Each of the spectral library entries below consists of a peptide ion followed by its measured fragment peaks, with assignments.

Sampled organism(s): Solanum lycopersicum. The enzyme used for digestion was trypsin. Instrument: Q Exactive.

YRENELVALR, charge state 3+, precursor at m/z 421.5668
116.071	2	?
120.081	7	?
128.107	2	?
129.102	11	?
130.050	2	?
130.086	2	?
136.076	15	Y immonium
143.118	14	int. VA-CO
147.112	6	?
157.134	11	int. AL-CO
158.092	7	y(1)-NH3
159.092	2	?
171.113	10	int. VA
173.128	100	?
175.119	36	y(1)
185.129	2	int. AL
185.165	7	int. LV-CO
199.180	5	?
201.123	11	?
213.161	2	int. LV
226.156	5	?
228.134	6	?
244.166	34	?
258.145	5	?
271.176	7	y(2)-NH3
284.196	5	int. LVA
288.203	20	y(2)
303.146	7	b(2)-NH3
308.162	3	?
315.140	3	?
320.172	3	b(2)
324.143	2	?
341.183	6	?
346.654	2	b(5) 2+
358.209	11	?
359.241	47	y(3)
369.175	2	?
371.680	3	?
380.684	8	?
389.198	3	?
398.240	2	?
405.191	2	?
439.843	2	?
449.213	5	b(3)
454.264	2	?
458.308	61	y(4)
471.293	9	?
518.256	2	?
535.264	2	a(4)
546.231	2	b(4)-NH3
563.257	20	b(4)
571.394	10	y(5)
584.379	2	?
615.309	6	?
629.341	2	?
641.398	45	?
659.384	5	?
664.306	28	a(5)
675.279	2	b(5)-NH3
692.299	56	b(5)
760.367	2	?
777.391	7	a(6)
788.354	2	b(6)-NH3
805.383	13	b(6)
Confidence: confident, 99%